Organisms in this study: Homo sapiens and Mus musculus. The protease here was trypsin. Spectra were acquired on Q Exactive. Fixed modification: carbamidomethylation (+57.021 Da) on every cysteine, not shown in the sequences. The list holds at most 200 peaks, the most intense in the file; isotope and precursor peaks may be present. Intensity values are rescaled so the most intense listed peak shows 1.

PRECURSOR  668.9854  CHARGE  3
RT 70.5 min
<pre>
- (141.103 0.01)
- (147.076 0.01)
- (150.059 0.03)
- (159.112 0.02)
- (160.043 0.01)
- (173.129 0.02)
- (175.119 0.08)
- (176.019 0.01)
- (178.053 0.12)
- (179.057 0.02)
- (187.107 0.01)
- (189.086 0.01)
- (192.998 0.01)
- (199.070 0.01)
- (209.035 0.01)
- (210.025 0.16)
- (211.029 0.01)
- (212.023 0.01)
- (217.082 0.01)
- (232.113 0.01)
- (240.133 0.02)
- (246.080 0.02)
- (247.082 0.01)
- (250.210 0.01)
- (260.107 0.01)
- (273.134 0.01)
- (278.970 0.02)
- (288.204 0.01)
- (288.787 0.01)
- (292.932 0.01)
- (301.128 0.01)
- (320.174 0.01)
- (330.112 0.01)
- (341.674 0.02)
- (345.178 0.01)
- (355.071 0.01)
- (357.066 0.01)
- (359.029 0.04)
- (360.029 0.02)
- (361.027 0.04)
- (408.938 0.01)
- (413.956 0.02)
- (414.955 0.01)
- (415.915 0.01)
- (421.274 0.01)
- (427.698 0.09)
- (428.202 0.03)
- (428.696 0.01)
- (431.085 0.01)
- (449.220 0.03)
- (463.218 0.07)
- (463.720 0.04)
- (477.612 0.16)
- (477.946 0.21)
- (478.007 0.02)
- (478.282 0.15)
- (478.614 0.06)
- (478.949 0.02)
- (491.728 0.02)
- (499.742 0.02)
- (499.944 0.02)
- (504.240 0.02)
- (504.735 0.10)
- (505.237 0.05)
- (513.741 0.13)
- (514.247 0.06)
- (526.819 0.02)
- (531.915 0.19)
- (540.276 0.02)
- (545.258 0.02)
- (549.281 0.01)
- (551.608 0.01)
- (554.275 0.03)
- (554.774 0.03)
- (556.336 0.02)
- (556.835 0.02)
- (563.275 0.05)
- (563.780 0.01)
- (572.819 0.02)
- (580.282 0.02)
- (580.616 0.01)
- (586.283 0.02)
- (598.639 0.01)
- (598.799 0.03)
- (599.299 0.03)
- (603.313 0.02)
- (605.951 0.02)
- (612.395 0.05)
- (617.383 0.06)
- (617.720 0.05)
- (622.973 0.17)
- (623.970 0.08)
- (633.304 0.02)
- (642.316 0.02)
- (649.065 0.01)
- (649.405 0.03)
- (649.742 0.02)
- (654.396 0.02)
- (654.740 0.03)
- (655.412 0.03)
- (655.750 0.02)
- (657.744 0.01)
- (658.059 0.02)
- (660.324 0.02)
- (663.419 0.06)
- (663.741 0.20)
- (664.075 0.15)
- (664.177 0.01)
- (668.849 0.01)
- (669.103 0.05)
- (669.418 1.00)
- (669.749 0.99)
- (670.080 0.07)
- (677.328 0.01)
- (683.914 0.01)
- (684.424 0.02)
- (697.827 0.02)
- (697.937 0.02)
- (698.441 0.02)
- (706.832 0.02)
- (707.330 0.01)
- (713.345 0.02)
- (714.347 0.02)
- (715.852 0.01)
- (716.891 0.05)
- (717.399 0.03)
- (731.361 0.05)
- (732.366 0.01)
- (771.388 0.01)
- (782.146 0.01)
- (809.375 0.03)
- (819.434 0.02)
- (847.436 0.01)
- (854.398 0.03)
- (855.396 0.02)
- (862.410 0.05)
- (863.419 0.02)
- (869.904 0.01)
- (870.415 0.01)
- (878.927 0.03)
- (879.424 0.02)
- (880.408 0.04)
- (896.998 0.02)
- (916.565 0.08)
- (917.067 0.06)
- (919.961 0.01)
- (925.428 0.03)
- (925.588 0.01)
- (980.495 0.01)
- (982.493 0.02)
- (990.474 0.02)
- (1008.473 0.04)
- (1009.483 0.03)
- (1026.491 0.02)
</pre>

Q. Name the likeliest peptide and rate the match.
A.
#1 HYRGPAGDATVASEKESVM [99%]

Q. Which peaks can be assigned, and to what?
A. y1 at 150.059, y7 at 809.375, y8 at 880.408, y14^2 at 697.827, b2 at 301.128, b6^2 at 341.674, b8 at 854.398, b8^2 at 427.698, b9 at 925.428, b9^2 at 463.218, b10^2 at 513.741, b11^2 at 563.275, b12^2 at 598.799, b13^2 at 642.316, b14^2 at 706.832, b17^2 at 878.927, y8-H2O at 862.410, b10-H2O at 1008.473, b10-H2O^2 at 504.735, b11-H2O^2 at 554.275, b13-H2O^2 at 633.304, b17-H2O^2 at 869.904, a2 at 273.134, internal SEK at 345.178, b8^2 M+1 at 428.202, b9^2 M+1 at 463.720, b10-H2O^2 M+1 at 505.237, b10^2 M+1 at 514.247, b11-H2O^2 M+1 at 554.774, b11^2 M+1 at 563.780, b12^2 M+1 at 599.299, b14^2 M+1 at 707.330, b8 M+1 at 855.396, y8-H2O M+1 at 863.419, b17^2 M+1 at 879.424, b10-H2O M+1 at 1009.483